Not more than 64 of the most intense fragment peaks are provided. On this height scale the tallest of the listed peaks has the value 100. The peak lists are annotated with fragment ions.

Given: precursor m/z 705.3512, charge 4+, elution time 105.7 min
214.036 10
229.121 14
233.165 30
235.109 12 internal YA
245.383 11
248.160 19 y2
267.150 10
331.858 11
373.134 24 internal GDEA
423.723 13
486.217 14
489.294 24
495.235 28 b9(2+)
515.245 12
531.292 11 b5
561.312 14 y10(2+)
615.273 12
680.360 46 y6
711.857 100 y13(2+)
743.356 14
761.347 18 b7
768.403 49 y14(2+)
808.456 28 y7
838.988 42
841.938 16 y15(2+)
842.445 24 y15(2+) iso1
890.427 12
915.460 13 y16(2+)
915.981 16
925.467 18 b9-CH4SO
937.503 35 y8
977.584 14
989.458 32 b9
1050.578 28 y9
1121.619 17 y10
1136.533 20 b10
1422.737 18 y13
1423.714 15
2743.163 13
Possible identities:
1. VM[Oxidation]KGVDDLDFFIGDEAIEKPTYATK, probability 99%
PTMs: oxidation on M2
Calculated monoisotopic mass: 2817.3783 Da
Precursor mass error: -0.9 ppm
Explained intensity: 66%
Bonds covered: 12 of 24
Protein: Actin-related protein 3 (Actr3, Q99JY9)
Location: 51-75
Organism: Mus musculus
Stretches of unproven order: V1-V5, L8-D9, G13-E15, P20-A23, T24-K25

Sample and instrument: The sample was taken from Mus musculus. The sample was digested using trypsin. For these measurements the instrument was Orbitrap Exploris 480 and fragmentation was done by HCD.